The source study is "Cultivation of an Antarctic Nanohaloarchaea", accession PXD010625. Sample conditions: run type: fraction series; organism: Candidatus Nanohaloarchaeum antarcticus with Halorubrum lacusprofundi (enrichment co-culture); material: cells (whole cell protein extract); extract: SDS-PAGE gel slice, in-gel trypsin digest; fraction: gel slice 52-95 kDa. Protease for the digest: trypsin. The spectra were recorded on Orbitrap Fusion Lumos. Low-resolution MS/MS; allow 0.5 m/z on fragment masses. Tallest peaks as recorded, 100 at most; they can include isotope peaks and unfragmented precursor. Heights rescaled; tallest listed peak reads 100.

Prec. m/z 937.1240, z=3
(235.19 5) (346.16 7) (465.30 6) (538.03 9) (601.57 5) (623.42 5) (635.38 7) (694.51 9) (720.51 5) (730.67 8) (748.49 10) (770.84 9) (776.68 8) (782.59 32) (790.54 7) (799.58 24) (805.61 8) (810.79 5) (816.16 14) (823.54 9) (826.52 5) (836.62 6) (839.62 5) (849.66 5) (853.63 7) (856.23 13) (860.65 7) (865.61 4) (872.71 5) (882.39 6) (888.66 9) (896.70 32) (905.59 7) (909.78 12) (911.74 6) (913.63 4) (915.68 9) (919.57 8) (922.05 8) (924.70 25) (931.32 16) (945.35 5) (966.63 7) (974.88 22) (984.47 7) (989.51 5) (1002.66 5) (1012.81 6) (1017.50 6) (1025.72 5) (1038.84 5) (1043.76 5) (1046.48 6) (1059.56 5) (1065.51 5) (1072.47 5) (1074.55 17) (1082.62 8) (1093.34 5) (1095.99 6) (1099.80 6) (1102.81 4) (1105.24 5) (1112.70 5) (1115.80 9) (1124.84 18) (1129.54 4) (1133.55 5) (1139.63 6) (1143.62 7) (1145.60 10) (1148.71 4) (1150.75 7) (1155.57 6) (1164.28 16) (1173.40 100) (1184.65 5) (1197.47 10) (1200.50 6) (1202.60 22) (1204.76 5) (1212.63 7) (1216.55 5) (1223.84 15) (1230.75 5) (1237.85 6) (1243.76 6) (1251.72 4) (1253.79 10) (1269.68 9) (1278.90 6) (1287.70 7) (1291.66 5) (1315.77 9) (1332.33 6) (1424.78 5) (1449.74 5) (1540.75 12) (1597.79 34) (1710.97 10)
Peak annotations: 235.19 = b2, 346.16 = b3-H2O, 465.30 = b4, 538.03 = y9++, 623.42 = y5, 635.38 = b12++, 694.51 = y6, 770.84 = y14++, 782.59 = y22+++, 799.58 = y15++, 816.16 = y23+++, 823.54 = y7, 856.23 = y16++, 915.68 = y17-H2O++, 919.57 = y8-H2O, 924.70 = y17++, 931.32 = p-H2O+++, 974.88 = y18++, 1074.55 = y9, 1115.80 = y21-H2O++, 1124.84 = y21++, 1143.62 = b22++, 1145.60 = y10, 1164.28 = y22-H2O++, 1173.40 = y22++, 1202.60 = y11, 1212.63 = b11, 1223.84 = y23++, 1251.72 = b12-H2O, 1253.79 = b24++, 1269.68 = b12, 1315.77 = y12, 1540.75 = y14, 1597.79 = y15, 1710.97 = y16
Best hit: FSETPGEITHLGPQLGAHNEAVYGER, probability 0.99
PTMs: none; Chemical formula: C123H185N35O41; Theoretical neutral mass: 2808.3467 Da; Intensity explained: 57%; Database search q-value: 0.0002; Observed mass: 2808.350 Da; Residues the ladder does not order: F1-S2, G6-I8, P13-Q14, H18-N19, Y23-G24, E25-R26